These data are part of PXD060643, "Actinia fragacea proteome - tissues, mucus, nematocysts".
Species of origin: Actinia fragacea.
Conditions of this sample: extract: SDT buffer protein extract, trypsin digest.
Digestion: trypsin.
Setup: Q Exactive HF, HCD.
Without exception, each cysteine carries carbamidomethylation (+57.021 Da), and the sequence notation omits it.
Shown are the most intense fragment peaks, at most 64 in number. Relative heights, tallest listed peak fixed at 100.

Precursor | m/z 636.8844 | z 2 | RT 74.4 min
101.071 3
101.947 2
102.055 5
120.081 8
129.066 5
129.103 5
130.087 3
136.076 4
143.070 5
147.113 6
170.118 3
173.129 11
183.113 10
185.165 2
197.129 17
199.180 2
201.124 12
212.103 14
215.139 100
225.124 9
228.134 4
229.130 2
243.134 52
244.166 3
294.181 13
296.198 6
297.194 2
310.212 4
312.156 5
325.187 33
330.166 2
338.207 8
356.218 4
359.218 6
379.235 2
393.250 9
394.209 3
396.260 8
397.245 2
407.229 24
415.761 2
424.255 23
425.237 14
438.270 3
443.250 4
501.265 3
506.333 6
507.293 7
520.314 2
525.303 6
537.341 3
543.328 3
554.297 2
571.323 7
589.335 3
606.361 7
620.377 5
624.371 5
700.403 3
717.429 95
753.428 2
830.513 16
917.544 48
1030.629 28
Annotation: 147.113: y1+ | 294.181: y2+ | 393.250: y3+ | 506.333: y4+ | 620.377: y5+ | 717.429: y6+ | 359.218: y6++ | 830.513: y7+ | 415.761: y7++ | 917.544: y8+ | 1030.629: y9+ | 243.134: b2+ | 356.218: b3+ | 443.250: b4+ | 129.103: y1-H2O+ | 130.087: y1-NH3+ | 700.403: y6-NH3+ | 225.124: b2-H2O+ | 338.207: b3-H2O+ | 425.237: b4-H2O+ | 102.055: a1+ | 215.139: a2+ | 173.129: int. IS-CO | 183.113: int. IS-H2O | 201.124: int. IS | 212.103: int. PN | 228.134: int. NL | 325.187: int. LPN | 424.255: int. PNLV | 438.270: int. LPNL | 571.323: int. PNLVF | 120.081: immonium F
Assignment: EIISLPNLVFK
Probability correct: 0.99
PTMs: none
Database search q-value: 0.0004
From protein: Uncharacterized protein LOC116290248 (LOC116290248, A0A6P8HKI2)
Order not fixed by the main ion series: E1-I2